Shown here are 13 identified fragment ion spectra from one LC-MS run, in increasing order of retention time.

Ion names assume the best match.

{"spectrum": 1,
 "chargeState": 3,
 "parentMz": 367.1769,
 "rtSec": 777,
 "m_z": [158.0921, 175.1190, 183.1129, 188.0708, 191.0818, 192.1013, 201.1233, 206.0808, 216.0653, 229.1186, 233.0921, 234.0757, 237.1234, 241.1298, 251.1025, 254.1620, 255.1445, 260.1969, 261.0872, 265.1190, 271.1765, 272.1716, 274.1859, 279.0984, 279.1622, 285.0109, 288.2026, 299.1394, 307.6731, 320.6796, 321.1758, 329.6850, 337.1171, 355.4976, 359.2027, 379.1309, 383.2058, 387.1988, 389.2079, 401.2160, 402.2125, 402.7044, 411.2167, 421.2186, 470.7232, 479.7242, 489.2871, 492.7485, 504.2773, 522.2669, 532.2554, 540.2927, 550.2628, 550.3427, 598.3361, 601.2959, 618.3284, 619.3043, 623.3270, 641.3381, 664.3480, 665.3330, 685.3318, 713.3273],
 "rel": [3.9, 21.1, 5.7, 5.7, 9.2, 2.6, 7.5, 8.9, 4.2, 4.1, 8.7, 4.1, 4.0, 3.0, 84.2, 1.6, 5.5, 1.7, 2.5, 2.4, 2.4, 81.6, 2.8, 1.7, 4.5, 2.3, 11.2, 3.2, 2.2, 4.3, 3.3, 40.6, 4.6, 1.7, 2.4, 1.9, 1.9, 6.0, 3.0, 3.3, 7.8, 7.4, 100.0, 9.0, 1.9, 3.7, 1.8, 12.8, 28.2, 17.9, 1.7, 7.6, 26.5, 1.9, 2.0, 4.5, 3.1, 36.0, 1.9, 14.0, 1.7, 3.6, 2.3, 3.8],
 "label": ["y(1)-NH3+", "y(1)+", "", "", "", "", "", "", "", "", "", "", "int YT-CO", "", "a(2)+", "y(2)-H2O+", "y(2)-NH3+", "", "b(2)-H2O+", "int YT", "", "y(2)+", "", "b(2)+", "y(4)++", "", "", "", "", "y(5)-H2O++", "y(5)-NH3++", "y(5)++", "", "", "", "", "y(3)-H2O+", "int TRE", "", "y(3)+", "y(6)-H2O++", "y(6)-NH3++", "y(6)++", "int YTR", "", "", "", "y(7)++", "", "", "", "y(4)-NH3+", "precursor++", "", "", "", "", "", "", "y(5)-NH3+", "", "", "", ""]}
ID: DYYTREPR
Conf.: 99%
Other contenders: nothing close

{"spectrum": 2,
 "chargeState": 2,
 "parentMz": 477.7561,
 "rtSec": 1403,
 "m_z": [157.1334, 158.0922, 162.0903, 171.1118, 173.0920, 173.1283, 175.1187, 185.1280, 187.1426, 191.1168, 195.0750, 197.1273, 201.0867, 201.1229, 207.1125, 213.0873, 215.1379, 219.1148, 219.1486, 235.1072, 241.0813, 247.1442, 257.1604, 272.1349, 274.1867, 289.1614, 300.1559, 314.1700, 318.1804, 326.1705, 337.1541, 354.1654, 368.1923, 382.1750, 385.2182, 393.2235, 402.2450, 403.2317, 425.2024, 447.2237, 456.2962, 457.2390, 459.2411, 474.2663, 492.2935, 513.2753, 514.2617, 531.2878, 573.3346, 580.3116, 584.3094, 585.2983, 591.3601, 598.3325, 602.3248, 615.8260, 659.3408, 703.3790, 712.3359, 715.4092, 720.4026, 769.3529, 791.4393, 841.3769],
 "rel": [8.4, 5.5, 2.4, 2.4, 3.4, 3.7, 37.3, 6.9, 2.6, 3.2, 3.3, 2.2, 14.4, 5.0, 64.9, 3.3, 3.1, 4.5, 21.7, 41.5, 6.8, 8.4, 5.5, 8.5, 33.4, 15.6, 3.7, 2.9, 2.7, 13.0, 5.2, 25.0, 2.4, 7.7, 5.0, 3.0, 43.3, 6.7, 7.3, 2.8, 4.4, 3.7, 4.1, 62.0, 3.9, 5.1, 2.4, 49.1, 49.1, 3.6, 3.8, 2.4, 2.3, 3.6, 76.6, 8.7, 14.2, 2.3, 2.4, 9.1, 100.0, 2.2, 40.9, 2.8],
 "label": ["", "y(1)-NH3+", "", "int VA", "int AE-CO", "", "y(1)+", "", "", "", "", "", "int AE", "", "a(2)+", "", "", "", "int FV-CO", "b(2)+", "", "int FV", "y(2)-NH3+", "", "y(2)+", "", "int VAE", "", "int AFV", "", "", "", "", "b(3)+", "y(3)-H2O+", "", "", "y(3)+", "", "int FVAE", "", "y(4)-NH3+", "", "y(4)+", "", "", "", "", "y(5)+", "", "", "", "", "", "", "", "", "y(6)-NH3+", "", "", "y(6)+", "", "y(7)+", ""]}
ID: YAFVAEVR
Conf.: 99%
Other contenders: nothing close

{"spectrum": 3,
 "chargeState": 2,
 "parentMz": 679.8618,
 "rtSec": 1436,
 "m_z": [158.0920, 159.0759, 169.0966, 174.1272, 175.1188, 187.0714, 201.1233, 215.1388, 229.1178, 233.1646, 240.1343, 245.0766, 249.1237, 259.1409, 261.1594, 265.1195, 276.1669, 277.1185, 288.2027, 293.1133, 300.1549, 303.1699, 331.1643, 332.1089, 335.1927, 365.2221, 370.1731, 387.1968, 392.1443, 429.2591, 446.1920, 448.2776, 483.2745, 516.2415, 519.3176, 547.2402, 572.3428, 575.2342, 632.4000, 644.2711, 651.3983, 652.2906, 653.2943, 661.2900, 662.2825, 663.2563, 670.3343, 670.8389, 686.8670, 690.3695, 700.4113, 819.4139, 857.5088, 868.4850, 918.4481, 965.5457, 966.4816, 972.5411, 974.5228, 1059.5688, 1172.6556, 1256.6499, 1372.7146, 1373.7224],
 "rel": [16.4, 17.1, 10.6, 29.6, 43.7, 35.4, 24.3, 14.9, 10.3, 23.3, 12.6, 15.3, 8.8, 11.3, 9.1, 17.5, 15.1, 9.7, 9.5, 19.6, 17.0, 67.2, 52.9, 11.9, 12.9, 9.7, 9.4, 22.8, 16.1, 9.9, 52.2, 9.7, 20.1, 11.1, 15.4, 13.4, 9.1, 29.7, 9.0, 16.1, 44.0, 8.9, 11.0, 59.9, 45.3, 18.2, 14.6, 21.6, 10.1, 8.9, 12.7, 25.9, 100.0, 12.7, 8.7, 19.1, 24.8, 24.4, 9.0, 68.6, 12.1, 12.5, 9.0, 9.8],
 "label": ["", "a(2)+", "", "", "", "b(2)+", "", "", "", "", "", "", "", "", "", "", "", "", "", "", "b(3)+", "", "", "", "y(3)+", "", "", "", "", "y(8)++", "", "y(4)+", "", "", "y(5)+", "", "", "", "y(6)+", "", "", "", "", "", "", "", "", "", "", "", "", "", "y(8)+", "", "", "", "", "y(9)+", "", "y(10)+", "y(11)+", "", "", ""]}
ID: GEISDPQLALSTK
Conf.: 99%
Other contenders: nothing close

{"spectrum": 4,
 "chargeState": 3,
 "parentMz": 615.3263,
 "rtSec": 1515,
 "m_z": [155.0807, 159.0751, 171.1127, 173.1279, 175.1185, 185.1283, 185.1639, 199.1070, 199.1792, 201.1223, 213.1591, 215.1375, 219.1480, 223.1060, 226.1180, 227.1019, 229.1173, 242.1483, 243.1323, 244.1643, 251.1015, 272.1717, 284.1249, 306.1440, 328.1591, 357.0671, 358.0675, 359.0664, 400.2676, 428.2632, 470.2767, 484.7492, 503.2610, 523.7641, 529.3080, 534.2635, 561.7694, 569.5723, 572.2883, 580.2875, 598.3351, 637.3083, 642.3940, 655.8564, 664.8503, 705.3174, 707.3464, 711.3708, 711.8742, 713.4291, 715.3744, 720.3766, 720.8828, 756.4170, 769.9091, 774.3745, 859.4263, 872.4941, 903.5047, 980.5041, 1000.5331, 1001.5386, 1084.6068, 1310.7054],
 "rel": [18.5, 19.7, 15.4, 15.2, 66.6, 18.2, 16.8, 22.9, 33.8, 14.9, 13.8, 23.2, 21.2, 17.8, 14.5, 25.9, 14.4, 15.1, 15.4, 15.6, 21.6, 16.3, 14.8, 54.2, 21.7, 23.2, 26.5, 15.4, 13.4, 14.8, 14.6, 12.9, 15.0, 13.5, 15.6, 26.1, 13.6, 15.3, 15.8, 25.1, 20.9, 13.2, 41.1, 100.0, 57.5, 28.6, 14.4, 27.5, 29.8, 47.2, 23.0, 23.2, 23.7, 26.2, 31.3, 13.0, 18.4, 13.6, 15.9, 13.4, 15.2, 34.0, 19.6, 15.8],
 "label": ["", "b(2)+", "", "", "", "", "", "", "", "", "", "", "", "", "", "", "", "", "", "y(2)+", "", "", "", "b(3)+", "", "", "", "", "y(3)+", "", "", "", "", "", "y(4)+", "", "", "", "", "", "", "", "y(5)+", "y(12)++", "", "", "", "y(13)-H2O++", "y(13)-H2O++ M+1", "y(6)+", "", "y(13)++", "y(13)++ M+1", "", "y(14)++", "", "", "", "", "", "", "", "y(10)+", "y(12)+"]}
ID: TGFVEPESGNLAIERPK
Conf.: 90%
Other contenders: nothing close

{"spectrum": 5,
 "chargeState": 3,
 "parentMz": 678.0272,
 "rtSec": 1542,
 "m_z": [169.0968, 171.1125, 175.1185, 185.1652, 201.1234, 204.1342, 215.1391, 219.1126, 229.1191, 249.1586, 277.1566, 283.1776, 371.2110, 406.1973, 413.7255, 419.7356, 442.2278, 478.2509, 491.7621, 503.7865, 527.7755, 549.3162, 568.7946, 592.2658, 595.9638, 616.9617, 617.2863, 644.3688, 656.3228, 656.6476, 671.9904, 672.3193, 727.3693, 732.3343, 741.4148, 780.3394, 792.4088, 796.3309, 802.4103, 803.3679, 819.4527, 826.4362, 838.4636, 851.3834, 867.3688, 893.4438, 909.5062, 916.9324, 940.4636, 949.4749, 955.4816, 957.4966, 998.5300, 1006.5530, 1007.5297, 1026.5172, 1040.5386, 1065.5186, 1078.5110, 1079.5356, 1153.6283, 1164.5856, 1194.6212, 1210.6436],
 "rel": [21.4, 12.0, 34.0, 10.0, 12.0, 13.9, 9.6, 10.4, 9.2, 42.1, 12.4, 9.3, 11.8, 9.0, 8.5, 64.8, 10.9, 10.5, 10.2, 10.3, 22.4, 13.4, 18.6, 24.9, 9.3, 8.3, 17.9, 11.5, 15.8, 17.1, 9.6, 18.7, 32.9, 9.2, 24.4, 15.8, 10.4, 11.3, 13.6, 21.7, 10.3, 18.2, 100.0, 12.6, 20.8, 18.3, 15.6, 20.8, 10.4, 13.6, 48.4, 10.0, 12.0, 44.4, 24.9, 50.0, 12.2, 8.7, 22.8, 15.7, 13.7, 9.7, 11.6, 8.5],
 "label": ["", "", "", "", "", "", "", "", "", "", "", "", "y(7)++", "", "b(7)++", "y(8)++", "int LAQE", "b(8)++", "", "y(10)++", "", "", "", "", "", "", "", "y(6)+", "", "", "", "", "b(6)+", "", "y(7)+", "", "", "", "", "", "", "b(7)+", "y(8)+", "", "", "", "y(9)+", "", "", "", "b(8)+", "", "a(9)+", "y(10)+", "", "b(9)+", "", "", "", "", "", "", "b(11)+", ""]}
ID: ERLAQEVEAPAPPPISAEK
Conf.: 90%
Other contenders: nothing close

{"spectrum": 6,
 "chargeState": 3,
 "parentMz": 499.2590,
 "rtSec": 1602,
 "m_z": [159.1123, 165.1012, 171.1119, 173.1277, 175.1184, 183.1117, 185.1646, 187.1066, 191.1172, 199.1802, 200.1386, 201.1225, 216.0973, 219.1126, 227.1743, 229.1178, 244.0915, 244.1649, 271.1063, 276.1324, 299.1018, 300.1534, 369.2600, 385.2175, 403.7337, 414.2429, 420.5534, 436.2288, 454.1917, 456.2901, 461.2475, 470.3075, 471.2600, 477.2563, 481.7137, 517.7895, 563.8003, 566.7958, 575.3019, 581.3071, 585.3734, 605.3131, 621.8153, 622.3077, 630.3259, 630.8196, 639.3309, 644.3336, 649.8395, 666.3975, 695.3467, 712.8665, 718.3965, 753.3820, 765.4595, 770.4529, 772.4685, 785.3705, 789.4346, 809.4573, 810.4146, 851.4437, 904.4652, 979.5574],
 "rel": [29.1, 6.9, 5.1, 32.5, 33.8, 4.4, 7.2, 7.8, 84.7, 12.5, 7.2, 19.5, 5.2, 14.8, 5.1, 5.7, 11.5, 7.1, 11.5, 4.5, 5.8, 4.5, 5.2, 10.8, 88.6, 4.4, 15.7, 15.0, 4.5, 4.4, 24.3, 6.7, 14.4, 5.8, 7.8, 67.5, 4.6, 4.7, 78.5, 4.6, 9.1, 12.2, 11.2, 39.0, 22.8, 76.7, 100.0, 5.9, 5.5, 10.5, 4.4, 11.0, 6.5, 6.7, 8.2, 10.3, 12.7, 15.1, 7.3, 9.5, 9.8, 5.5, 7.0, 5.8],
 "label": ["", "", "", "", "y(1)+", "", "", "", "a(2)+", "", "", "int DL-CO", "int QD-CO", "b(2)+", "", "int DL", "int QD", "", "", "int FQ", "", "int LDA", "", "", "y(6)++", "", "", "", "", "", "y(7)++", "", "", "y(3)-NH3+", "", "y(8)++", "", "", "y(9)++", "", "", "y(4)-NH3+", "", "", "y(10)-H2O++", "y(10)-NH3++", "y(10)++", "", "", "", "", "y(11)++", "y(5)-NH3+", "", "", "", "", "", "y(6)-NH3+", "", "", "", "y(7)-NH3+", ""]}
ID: AFQDLDALQYRR
Conf.: 99%
Other contenders: nothing close

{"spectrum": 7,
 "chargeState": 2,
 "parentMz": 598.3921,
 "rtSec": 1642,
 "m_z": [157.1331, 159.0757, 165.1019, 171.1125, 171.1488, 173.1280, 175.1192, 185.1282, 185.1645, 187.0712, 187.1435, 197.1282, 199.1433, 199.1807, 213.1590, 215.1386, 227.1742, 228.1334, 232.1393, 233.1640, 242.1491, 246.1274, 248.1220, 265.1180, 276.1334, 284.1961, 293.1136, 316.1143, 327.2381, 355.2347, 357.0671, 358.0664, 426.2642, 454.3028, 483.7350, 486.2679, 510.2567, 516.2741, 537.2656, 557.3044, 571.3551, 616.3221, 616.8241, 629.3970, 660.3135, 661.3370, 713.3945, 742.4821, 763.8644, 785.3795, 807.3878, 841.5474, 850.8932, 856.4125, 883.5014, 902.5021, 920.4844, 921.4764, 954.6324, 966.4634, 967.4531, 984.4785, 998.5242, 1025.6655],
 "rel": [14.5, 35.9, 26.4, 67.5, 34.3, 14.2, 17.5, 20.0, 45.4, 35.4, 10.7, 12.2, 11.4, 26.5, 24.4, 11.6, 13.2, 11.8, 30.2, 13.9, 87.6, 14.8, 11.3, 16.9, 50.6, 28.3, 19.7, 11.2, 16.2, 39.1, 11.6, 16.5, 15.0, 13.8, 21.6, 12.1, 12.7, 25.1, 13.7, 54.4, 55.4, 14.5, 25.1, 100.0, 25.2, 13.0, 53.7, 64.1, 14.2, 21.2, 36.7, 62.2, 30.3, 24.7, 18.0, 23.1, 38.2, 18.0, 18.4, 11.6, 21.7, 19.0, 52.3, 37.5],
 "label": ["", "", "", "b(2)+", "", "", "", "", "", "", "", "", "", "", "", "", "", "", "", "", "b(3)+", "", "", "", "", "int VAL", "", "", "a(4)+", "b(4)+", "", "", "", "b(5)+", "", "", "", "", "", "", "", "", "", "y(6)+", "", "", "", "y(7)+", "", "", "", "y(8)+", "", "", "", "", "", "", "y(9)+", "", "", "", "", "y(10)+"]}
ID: AVALVLPSLKGK
Conf.: 90%
Other contenders: nothing close
Probable second peptide in the scan: VVDGLGVPIDGR (2+, m/z 598.84): y(1)+ 175.1192, b(2)+ 199.1433, y(2)+ 232.1393, y(5)+ 557.3044, y(7)+ 713.3945, y(9)+ 883.5014, y(10)+ 998.5242

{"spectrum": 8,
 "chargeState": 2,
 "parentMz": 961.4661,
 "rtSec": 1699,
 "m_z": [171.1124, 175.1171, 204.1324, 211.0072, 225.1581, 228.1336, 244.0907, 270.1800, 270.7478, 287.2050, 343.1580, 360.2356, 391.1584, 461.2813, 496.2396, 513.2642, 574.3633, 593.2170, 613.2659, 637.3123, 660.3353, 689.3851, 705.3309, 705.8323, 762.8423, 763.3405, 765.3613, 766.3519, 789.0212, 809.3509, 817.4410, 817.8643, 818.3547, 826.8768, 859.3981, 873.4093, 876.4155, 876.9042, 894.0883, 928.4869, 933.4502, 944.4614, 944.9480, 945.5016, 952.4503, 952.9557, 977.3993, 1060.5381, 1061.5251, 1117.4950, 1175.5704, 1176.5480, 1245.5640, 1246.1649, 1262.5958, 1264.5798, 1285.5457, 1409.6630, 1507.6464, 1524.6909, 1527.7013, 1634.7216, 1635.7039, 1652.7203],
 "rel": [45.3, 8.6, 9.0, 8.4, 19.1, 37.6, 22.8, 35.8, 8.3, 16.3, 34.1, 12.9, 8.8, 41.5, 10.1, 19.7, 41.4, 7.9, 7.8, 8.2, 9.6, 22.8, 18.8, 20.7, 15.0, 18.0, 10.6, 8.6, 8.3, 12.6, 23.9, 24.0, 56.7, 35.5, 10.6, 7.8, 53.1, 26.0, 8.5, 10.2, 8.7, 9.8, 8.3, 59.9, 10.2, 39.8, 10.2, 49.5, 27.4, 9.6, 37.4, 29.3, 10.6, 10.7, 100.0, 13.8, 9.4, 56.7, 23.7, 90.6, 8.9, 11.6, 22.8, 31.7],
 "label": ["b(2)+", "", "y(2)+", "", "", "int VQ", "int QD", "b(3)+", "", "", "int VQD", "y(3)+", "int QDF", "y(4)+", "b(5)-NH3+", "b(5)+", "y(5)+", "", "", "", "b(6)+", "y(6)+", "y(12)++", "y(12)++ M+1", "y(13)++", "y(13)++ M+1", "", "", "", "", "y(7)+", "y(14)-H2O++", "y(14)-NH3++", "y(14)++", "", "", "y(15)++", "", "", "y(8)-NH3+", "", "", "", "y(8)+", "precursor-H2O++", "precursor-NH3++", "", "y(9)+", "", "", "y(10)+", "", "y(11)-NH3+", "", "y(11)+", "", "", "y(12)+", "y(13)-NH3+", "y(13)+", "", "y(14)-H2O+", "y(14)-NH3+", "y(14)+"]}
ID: GLVQDFSDDQQDITRGK
Conf.: 99%
Other contenders: nothing close

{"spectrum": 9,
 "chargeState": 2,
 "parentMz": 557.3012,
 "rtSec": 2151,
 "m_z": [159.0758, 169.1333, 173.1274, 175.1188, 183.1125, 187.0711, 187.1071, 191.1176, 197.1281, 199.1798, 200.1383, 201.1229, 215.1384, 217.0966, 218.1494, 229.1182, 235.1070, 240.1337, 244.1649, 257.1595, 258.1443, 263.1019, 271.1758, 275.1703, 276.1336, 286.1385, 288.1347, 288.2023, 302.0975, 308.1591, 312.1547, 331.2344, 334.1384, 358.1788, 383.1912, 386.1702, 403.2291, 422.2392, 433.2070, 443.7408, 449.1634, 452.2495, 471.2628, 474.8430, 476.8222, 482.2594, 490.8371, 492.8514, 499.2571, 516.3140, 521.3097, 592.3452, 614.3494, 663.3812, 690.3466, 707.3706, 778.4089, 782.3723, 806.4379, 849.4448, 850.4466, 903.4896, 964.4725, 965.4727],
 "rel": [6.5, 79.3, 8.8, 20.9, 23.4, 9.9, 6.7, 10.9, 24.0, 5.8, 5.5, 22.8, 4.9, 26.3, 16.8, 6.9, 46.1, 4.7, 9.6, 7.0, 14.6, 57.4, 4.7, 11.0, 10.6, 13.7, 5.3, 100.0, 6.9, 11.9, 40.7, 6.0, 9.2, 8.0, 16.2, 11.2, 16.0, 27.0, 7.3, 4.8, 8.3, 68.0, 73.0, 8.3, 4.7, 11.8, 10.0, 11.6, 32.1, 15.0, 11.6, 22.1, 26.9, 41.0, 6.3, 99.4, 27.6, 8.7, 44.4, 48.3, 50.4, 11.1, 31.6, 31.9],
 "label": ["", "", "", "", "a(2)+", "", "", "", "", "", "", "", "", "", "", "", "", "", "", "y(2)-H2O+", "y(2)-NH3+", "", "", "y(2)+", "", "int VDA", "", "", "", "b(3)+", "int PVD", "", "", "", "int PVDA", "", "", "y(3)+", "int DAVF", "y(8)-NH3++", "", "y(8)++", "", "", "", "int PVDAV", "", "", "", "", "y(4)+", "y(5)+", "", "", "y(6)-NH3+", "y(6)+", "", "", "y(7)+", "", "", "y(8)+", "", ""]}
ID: [Gln->pyro-Glu]-QVPVDAVFQK
Conf.: 99%
Other contenders: nothing close
Probable second peptide in the scan: FDADFIDIR (2+, m/z 556.27): y(1)+ 175.1188, b(2)+ 263.1019, y(2)+ 288.2023, b(3)+ 334.1384, y(3)+ 403.2291, b(4)+ 449.1634, y(4)+ 516.3140, y(5)+ 663.3812, y(6)+ 778.4089, y(7)+ 849.4448, y(8)+ 964.4725

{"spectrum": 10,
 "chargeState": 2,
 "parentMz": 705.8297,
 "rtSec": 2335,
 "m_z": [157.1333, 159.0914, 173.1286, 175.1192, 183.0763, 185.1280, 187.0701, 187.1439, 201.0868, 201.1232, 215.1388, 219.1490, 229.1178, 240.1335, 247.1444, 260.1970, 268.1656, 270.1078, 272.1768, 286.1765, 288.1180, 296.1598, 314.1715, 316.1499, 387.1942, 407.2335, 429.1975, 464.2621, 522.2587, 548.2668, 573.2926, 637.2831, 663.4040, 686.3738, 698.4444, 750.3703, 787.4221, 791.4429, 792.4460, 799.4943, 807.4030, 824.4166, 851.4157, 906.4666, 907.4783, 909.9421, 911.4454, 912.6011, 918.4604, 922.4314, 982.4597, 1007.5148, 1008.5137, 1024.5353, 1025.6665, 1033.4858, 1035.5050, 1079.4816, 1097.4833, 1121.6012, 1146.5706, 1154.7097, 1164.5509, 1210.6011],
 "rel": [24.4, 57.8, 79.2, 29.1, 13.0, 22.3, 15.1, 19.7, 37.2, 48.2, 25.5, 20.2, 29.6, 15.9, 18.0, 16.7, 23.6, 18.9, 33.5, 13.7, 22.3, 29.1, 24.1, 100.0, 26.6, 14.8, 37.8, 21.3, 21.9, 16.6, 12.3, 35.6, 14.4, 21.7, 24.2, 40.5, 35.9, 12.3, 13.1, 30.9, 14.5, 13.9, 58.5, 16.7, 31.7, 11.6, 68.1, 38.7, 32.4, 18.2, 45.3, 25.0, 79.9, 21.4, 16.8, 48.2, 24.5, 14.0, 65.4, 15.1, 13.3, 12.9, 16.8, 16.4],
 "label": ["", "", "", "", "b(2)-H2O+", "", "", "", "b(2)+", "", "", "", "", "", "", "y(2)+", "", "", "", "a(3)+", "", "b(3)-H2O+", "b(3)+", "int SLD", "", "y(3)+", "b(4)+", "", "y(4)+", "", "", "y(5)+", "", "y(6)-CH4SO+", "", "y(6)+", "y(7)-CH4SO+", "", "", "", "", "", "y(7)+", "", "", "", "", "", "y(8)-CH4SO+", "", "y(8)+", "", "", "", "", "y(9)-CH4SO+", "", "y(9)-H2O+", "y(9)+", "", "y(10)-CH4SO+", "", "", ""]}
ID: [Acetyl]-ASLDMTLDDM[Oxidation]IK
Conf.: 99%
Other contenders: nothing close
Probable second peptide in the scan: ADTLTDEINFLR (2+, m/z 704.36): y(1)+ 175.1192, b(2)+ 187.0701, b(3)+ 288.1180, y(6)+ 791.4429, y(7)+ 906.4666, y(8)+ 1007.5148

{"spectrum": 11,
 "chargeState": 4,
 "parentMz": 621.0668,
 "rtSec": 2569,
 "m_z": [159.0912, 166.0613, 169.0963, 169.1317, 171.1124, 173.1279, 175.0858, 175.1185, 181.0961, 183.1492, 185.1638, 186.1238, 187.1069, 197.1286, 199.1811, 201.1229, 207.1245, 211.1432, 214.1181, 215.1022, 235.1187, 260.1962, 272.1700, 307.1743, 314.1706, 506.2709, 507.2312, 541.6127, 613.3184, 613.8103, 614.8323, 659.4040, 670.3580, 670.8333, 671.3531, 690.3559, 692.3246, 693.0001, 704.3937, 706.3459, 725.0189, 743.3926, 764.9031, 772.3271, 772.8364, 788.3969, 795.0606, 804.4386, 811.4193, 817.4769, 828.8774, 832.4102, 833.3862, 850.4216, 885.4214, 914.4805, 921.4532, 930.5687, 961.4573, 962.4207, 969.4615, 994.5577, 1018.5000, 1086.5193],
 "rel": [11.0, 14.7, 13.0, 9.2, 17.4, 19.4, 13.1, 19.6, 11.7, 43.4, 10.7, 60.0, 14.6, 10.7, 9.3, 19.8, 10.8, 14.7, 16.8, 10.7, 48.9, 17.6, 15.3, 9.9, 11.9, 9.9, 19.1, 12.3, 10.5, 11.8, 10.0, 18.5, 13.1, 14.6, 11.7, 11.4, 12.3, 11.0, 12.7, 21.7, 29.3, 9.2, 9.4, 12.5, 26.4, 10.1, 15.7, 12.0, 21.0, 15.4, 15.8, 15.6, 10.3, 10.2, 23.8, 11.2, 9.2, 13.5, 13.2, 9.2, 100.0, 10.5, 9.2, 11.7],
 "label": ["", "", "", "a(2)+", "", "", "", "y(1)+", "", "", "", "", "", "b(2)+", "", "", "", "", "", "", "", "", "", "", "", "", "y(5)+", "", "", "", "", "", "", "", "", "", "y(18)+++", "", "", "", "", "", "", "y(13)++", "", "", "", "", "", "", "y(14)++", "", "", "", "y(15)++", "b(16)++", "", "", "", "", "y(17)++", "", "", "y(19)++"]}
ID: VPLPHPALLEEMRESQFGMGSR
Conf.: 90%
Other contenders: nothing close

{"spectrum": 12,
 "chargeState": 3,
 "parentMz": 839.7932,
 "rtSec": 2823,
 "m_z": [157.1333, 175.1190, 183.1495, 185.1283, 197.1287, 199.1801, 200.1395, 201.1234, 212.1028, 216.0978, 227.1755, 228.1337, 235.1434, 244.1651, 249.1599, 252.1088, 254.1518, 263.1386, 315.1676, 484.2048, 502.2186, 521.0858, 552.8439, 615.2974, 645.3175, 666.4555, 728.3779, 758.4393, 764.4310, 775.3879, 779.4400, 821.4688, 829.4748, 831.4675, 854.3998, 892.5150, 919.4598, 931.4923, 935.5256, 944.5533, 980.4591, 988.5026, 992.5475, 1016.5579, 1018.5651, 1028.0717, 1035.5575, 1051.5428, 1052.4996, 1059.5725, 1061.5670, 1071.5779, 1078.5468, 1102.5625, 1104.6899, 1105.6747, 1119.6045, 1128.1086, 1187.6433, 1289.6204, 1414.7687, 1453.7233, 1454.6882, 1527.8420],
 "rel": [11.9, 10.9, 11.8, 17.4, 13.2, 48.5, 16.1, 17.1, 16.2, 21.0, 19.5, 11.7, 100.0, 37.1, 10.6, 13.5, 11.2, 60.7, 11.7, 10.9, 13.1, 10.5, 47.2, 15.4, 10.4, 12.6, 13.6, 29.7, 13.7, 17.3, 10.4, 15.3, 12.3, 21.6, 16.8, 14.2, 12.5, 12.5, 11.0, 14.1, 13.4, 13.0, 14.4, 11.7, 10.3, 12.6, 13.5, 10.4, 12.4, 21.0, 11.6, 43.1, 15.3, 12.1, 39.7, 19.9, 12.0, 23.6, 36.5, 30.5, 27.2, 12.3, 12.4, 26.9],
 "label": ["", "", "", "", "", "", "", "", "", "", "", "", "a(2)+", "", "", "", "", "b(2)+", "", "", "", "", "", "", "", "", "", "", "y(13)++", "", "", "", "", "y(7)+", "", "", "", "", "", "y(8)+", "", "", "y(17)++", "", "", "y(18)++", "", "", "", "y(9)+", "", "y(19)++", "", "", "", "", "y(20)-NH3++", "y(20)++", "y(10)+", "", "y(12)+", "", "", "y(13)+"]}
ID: VYLSADDLLLNLQDLNLETARK
Conf.: 90%
Other contenders: nothing close

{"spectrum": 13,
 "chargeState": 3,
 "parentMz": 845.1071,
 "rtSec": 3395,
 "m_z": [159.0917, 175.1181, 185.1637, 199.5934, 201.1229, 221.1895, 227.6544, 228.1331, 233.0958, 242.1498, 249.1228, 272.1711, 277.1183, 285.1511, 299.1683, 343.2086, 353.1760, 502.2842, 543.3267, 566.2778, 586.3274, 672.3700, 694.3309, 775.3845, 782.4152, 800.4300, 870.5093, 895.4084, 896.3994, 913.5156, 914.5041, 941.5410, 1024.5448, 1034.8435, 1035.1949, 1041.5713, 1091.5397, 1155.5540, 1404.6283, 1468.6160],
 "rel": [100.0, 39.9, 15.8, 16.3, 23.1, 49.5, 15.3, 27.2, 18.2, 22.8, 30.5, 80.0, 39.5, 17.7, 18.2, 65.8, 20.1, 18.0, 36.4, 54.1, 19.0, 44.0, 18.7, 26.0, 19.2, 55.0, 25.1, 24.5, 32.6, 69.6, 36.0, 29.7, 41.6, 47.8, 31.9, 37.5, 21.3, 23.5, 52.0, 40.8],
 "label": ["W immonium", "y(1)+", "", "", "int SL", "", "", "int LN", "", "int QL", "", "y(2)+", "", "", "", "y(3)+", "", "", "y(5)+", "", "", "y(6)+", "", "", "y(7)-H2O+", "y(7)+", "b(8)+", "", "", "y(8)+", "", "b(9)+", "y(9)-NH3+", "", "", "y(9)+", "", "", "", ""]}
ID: TPLFLLNAAYDSWQLQESLAPR
Conf.: 90%
Other contenders: nothing close

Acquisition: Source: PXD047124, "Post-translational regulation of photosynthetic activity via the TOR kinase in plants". The sample under study is from Nicotiana benthamiana. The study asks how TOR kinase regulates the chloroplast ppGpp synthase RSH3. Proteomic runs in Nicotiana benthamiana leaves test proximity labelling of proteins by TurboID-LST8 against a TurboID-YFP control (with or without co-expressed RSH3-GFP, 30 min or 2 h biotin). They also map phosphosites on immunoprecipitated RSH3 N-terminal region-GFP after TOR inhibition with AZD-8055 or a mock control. Experimental condition: material: leaf. Proteolysis: trypsin. Spectra from Q Exactive, fragmentation method HCD.